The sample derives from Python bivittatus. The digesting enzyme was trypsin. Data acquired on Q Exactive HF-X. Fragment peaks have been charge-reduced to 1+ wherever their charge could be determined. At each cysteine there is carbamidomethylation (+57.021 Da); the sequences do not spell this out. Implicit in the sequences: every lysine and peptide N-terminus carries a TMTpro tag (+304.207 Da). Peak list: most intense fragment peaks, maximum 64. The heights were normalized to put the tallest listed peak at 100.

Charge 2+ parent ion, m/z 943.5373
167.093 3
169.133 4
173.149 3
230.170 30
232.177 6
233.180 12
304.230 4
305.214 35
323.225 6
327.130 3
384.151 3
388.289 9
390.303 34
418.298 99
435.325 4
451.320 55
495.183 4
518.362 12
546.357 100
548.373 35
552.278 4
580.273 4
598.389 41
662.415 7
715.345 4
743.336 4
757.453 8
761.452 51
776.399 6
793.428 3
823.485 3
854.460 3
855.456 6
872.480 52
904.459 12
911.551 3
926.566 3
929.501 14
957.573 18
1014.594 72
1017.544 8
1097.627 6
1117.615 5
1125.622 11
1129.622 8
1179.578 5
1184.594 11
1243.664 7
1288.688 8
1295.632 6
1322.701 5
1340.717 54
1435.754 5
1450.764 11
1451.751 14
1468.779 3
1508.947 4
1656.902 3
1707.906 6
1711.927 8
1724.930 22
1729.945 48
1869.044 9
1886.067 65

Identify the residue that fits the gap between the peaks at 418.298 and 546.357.
They sit 128.059 apart, and that matches glutamine (Q) (residue mass 128.059).

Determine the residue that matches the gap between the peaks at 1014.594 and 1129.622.
The residue matching the gap of 115.028 is aspartate (D), residue mass 115.027.

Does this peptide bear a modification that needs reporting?
No.

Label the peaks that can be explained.
305.214 = intact tag | 327.130 = internal PND | 384.151 = internal PNDG | 390.303 = a1 | 418.298 = b1 | 451.320 = y1 | 518.362 = a2 | 546.357 = b2 | 580.273 = internal PNDGPV | 598.389 = y2 | 757.453 = b4 | 761.452 = y3 | 855.456 = b5-17 | 872.480 = b5 | 929.501 = b6 | 957.573 = y5 | 1014.594 = y6 | 1097.627 = a8 | 1125.622 = b8 | 1129.622 = y7 | 1243.664 = y8 | 1288.688 = b9 | 1322.701 = y9-18 | 1340.717 = y9 | 1435.754 = b10 | 1450.764 = y10-18 | 1451.751 = y10-17 | 1468.779 = y10 | 1886.067 = parent

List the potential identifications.
IQPNDGPVYFK
Confidence in the match: high, 99%
Competing matches: none